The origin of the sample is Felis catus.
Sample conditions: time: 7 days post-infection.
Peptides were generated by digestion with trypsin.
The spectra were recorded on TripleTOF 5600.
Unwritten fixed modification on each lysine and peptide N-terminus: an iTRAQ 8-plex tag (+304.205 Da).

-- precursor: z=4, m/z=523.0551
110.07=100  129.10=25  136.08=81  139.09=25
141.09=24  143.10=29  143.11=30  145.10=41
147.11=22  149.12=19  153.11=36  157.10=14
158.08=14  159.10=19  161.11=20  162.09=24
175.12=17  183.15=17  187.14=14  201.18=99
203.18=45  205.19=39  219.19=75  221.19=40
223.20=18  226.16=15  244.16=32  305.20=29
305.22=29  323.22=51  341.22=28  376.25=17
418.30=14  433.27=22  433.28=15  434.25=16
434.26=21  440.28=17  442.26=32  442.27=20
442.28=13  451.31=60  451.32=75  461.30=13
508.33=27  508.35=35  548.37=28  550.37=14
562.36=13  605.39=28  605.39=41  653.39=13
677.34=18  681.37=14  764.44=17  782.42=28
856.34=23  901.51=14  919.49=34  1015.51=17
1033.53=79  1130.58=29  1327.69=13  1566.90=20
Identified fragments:
- 451.32: y1
- 226.16: y1^2
- 508.35: y2
- 605.39: y3
- 433.27: b1
- 681.37: b3
- 782.42: b4
- 919.49: b5
- 1033.53: b6
- 1130.58: b7
- 764.44: b4-H2O
- 1015.51: b6-H2O
- 653.39: a3
- 110.07: Imm-H
Proposed sequence: QTFTHNPLLQPGK, probability 99%
Modifications: only the fixed ones; Formula: C81[13C]14H153N25[15N]2O25; Calculated monoisotopic mass: 2088.1941 Da; Matched intensity: 27%; Bond coverage: 9 of 12; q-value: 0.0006; From protein: Membrane insertase YidC/Oxa/ALB C-terminal domain-containing protein (OXA1L, A0ABI7XJ16); Protein positions: 399-411